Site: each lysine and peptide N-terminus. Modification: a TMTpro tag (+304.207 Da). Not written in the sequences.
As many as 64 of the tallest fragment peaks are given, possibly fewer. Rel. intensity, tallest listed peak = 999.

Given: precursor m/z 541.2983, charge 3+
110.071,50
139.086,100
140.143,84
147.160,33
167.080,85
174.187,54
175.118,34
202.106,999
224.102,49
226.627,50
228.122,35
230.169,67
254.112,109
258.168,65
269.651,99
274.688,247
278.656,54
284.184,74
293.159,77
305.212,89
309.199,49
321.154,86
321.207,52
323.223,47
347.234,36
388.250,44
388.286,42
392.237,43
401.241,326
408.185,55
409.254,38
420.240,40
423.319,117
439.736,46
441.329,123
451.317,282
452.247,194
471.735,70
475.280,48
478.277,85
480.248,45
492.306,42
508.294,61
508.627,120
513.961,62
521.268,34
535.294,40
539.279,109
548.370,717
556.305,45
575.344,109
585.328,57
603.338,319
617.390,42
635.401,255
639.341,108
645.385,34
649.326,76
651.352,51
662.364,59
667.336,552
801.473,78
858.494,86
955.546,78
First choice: M[Oxidation]SQPGS[Dehydrated]PSPK [65%]; or M[Oxidation]SQPGSPS[Dehydrated]PK [25%]
Too few site-determining ions to place the modification firmly.
Measured neutral mass: 1620.873 Da
Labelled peaks (top candidate): int. S[Dehydrated]P-28 139.086, int. S[Dehydrated]P 167.080, int. PGS[Dehydrated] 224.102, int. S[Dehydrated]PS 254.112, y2(2+) 274.688, cleaved tag 305.212, y3-18(2+) 309.199, int. PGS[Dehydrated]P 321.154, y5-18(2+) 392.237, y5(2+) 401.241, int. PGS[Dehydrated]PS 408.185, y1 451.317, b1 452.247, b2-64 475.280, y7(2+) 478.277, b2-18 521.268, precursor-18(3+) 535.294, b2 539.279, y2 548.370, b3-64 603.338, y3-18 617.390, y3 635.401, a3 639.341, b3-18 649.326, b3 667.336, y5 801.473, y6 858.494, y7 955.546

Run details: Phosphoproteomics runs (pSer/pThr/pTyr) of TMT-labelled multiplexed samples, acquired in several TMT batches, each fractionated before LC-MS. The sample: fraction: 7. The digestion used trypsin. Precursor fragmentation: HCD.